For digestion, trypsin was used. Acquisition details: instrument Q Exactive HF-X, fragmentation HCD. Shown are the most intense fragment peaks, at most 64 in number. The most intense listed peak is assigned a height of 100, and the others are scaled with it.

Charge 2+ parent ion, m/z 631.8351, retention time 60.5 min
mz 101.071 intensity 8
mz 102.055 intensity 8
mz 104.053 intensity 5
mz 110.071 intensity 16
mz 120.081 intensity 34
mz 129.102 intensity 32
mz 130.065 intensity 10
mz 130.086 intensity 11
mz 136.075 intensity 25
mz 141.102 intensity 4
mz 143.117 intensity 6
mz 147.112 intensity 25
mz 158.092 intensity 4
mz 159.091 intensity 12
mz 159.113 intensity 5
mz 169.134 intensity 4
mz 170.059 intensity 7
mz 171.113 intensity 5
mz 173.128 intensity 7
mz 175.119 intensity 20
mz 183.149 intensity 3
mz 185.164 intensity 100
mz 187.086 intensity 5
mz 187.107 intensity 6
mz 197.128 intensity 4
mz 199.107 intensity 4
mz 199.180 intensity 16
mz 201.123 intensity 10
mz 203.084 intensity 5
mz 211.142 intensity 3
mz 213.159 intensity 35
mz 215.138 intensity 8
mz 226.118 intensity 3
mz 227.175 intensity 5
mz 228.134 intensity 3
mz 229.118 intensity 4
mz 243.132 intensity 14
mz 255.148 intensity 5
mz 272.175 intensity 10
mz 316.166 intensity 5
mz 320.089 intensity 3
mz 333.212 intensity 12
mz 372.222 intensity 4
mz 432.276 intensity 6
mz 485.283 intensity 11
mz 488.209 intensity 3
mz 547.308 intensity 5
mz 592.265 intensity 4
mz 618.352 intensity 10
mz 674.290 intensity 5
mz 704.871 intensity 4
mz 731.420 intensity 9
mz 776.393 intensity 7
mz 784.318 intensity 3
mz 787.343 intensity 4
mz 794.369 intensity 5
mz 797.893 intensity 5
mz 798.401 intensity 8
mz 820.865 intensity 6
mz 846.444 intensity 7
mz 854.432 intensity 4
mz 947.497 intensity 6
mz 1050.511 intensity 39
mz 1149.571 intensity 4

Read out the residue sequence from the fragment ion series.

The neutral mass calculated from the precursor m/z 631.8351 and charge 2+ is 1261.656 Da.

y ladder from the C-terminus, baseline water + proton = 19.018:
y1 147.112: +128.094 = K
y3 333.212: +186.100 = a gap consistent with S + V
y4 432.276: +99.064 = V
y5 547.308: +115.032 = D
y6 618.352: +71.044 = A
y7 731.420: +113.068 = L/I
y8 846.444: +115.024 = D
y9 947.497: +101.053 = T
y10 1050.511: +103.014 = C
y11 1149.571: +99.060 = V
From: last y ion; to: whole peptide (MH+); difference: 113.09 = L/I

The b ions, taken from the N-terminus, build up from a proton (1.007):
b2 213.159: +212.152 = a gap consistent with L/I + V
b3 316.166: +103.007 = C

Combined: LVCTDLADV<186.100>K. These steps give only the mass of each gap. Leu and Ile weigh the same, so both are written L.

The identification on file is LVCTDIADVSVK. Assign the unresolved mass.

SV weighs 186.100, for the gap of 186.100.
Calculated mass 1261.659 Da; observed 1261.656 Da.

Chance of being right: 0.99
Ions assigned: {"y1-H2O+": 129.102, "y1-NH3+": 130.086, "y1+": 147.112, "int. VS-CO": 159.113, "a2+": 185.164, "int. VS": 187.107, "int. DI-CO": 201.123, "int. VC": 203.084, "b2+": 213.159, "int. DI": 229.118, "b3+": 316.166, "int. CTD": 320.089, "y3+": 333.212, "y4+": 432.276, "y5+": 547.308, "y6+": 618.352, "y7+": 731.420, "y8+": 846.444, "y9+": 947.497, "y10+": 1050.511, "y11+": 1149.571}